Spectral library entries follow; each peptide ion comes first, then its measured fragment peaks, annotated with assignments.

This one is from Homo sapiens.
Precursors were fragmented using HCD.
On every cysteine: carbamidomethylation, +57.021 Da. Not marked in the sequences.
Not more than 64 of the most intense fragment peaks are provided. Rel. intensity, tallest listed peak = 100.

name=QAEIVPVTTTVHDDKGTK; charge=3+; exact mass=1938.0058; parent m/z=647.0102
    1398.731/8 = y13
    1301.675/2 = y12
    1202.604/11 = y11
    1101.556/7 = y10
    1094.554/2
    1000.506/6 = y9
    966.452/4
    906.482/2
    899.459/8 = y8
    870.464/7 = y16²⁺
    805.942/4 = y15²⁺
    800.391/18 = y7
    782.384/2 = y7-H2O
    749.401/24 = y14²⁺
    744.872/2 = b14-H2O²⁺
    740.394/2 = y14-H2O²⁺
    719.409/4 = b7-H2O
    699.866/100 = y13²⁺
    690.860/10 = y13-H2O²⁺
    682.357/3
    681.856/3
    663.332/7 = y6
    651.341/4 = y12²⁺
    641.007/51 = p-H2O³⁺
    635.338/11
    635.004/8
    629.331/2
    601.805/14 = y11²⁺
    592.803/2 = y11-H2O²⁺
    581.332/3
    551.282/3 = y10²⁺
    548.306/4 = y5
    524.283/6
    523.289/11 = b5-H2O
    502.775/3
    493.770/2
    482.261/3
    466.914/5
    442.229/3 = b4
    433.278/10 = y4
    425.204/25 = b4-NH3
    424.220/7 = b4-H2O
    400.700/4 = y7²⁺
    397.208/18
    379.197/2
    329.146/9 = b3
    314.171/3 = internal AEI
    312.119/11 = b3-NH3
    311.136/6 = b3-H2O
    310.674/3
    305.182/6 = y3
    298.177/4 = internal PVT
    243.134/5 = internal EI
    215.140/3 = internal EI-CO
    200.103/8 = b2
    197.129/9 = internal VP
    183.077/5 = b2-NH3
    182.093/7 = b2-H2O
    172.108/8 = a2
    169.134/9 = internal VP-CO
    155.082/7
    154.098/4
    147.113/2 = y1
    129.103/4 = y1-H2O
Match confidence: 99%

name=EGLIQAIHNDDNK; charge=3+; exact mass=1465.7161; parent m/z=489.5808
    926.435/22 = y8
    909.401/6
    892.354/7
    891.371/8
    855.401/14 = y7
    810.488/8
    794.356/7
    777.321/23
    776.343/9
    742.315/41 = y6
    725.289/6 = y6-NH3
    711.416/14
    666.287/8
    662.295/6
    646.328/14
    610.368/29
    605.256/29 = y5
    589.785/16
    584.294/29 = y10²⁺
    566.778/13
    537.269/10 = b10-H2O²⁺
    527.751/27 = y9²⁺
    519.240/100 = y9-NH3²⁺
    518.747/51 = y9-H2O²⁺
    513.317/7
    510.726/10
    510.236/8
    482.162/14 = internal HNDD
    463.722/32 = y8²⁺
    455.209/7 = y8-NH3²⁺
    433.222/9
    428.205/10 = y7²⁺
    410.728/6
    395.230/10 = b4-H2O
    376.185/8 = y3
    371.661/39 = y6²⁺
    367.236/25
    322.188/7 = internal AIH
    313.189/14 = internal IQA
    305.689/12
    282.145/8 = b3-H2O
    279.679/6
    272.971/6
    261.157/52 = y2
    254.151/14
    244.131/9 = y2-NH3
    242.152/13 = internal IQ
    226.120/10
    225.124/6
    209.093/6
    200.104/11 = internal QA
    199.182/15
    187.072/14 = b2
    171.114/11 = internal GL
    169.062/15 = b2-H2O
    157.135/10
    155.082/6
    147.114/13 = y1
    143.119/6 = internal GL-CO
    131.119/6
    130.087/7 = y1-NH3
    129.103/39 = y1-H2O
    120.082/6
    110.072/14 = immonium H
Match confidence: 99%

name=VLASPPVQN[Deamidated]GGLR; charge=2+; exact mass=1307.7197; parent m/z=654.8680
    1096.575/32 = y11
    1078.572/2 = y11-H2O
    1025.537/20 = y10
    938.506/65 = y9
    937.526/2
    921.486/2 = y9-NH3
    920.503/2
    841.452/29 = y8
    744.404/2 = y7
    646.353/2 = p-NH3²⁺
    645.864/3 = p-H2O²⁺
    645.333/4 = y6
    539.789/4 = y11-H2O²⁺
    537.271/2 = internal PPVQN[Deamidated]
    517.272/3 = y5
    513.275/5 = y10²⁺
    504.268/2 = y10-H2O²⁺
    469.756/100 = y9²⁺
    469.264/3
    421.231/7 = y8²⁺
    402.246/12 = y4
    371.229/6 = b4
    353.218/4 = b4-H2O
    343.233/2 = a4
    326.208/4
    284.197/15 = b3
    272.160/3 = internal LAS
    254.150/2 = internal LAS-H2O
    240.134/1
    213.160/36 = b2
    185.165/29 = a2
    185.091/3 = internal SP
    159.076/3 = internal AS
    157.097/4 = internal SP-CO
Match confidence: 99%